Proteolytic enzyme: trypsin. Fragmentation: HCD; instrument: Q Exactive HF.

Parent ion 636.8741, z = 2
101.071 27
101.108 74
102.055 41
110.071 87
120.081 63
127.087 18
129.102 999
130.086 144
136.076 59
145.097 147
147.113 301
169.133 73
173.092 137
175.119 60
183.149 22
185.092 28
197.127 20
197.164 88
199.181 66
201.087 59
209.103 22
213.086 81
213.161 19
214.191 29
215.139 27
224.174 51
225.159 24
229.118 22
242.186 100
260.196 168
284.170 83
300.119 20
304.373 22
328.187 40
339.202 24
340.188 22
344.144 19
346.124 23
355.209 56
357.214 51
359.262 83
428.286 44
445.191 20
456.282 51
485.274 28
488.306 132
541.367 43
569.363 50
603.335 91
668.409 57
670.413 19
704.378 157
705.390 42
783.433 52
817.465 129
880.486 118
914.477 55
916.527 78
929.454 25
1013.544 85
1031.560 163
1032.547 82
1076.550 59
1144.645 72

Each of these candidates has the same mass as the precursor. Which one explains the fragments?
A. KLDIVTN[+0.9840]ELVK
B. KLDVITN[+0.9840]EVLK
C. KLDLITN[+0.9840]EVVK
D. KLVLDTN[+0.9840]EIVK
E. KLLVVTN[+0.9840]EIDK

Option B. How many b and y ions does each candidate match? 13 for A, 17 for B, 6 for C, 11 for D and 4 for E.

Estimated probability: 99%
Marked peaks: 101.108: a1, 102.055: imm E, 129.102: y1-H2O, 130.086: y1-NH3, 147.113: y1, 197.127: IT-H2O internal, 213.161: VI internal, 214.191: a2, 215.139: IT internal, 224.174: b2-H2O, 225.159: b2-NH3, 229.118: LD internal, 242.186: b2, 260.196: y2, 328.187: LDV internal, 339.202: b3-H2O, 340.188: b3-NH3, 344.144: N[+0.9840]EV internal, 346.124: TN[+0.9840]E internal, 357.214: b3, 359.262: y3, 428.286: a4, 445.191: TN[+0.9840]EV internal, 456.282: b4, 488.306: y4, 541.367: a5, 569.363: b5, 603.335: y5, 670.413: b6, 704.378: y6, 817.465: y7, 914.477: b8, 916.527: y8, 1013.544: b9, 1031.560: y9, 1144.645: y10